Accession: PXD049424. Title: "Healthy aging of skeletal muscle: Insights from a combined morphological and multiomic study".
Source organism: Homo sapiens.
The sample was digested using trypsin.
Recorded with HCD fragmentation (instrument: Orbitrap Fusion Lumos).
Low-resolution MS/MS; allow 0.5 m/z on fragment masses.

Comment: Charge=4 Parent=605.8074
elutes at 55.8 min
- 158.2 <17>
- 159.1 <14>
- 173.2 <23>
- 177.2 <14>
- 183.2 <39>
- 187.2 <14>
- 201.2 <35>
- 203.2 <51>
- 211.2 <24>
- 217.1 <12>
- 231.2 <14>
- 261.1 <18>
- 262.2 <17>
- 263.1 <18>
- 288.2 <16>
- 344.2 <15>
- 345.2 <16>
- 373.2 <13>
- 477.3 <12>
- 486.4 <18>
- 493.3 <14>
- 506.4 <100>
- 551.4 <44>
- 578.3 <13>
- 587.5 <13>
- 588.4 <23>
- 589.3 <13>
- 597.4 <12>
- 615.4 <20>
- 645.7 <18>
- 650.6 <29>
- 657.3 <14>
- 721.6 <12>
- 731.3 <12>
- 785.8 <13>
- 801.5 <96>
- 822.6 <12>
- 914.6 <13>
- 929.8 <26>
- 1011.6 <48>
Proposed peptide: MVGFQSLQDDPKLVHYMNVAK
Confidence: very likely, 85%
PTMs: none
Molecular formula: C108H170N28O31S2
Calculated mass: 2419.2028 Da
Precursor mass error: -1.0 ppm
Bond coverage: 3 of 20
Source protein: Nebulin (NEB, P20929)
Location: 1099-1119
Measured neutral mass: 2419.200 Da
Order not shown by the fragments: M1-V2, F4-D10, P11-K21
Fragment annotation:
650.6,y11²⁺
231.2,b2
288.2,b3
201.2,y2-NH3
721.6,b13-H2O²⁺
203.2,a2
929.8,y16²⁺ or b16²⁺